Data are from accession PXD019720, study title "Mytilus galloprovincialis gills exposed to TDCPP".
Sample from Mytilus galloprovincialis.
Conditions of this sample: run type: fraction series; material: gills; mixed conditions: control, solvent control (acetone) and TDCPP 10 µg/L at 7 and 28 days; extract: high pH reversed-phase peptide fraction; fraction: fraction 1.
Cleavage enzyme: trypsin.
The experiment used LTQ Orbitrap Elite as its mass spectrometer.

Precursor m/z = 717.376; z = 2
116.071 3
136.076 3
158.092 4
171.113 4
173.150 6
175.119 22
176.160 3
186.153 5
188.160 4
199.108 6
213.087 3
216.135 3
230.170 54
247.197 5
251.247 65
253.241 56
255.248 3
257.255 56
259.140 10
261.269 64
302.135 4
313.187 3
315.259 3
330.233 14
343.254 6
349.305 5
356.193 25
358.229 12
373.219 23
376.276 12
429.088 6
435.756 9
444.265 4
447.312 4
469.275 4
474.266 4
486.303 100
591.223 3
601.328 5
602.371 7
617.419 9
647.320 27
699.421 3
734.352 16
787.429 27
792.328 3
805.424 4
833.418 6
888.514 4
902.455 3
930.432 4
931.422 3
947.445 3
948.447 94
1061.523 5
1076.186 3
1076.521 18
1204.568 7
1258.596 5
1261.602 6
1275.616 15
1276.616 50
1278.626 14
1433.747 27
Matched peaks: 158.092 [y1-17], 171.113 [internal PT-28], 175.119 [y1], 199.108 [internal PT], 230.170 [tag ion], 259.140 [y2-17], 302.135 [internal DSV], 330.233 [a1], 356.193 [y3-17], 358.229 [b1], 373.219 [y3], 469.275 [y4-17], 486.303 [y4], 601.328 [y5], 647.320 [b4], 734.352 [b5], 787.429 [y7], 805.424 [a6], 833.418 [b6], 902.455 [y8], 930.432 [b7-18], 931.422 [b7-17], 948.447 [b7], 1061.523 [b8], 1076.521 [y10], 1433.747 [precursor]
Peptide candidates:
- [TMT6plex]-QSSDSVDIPTR, 99%
Modifications: a TMT 6/10/11-plex tag on the N-terminus
Chemical formula: C56[13C]4H101N16[15N]O23
Calculated mass: 1432.7361 Da
Share of listed intensity explained: 53%
Backbone bonds with an ion: 8 of 10
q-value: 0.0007
Protein match: F-box protein 20 (MGAL_10B087766, A0A8B6FMQ7)
Organism: Mytilus galloprovincialis
Neutral mass: 1432.737 Da
Order not shown by the fragments: P9-T10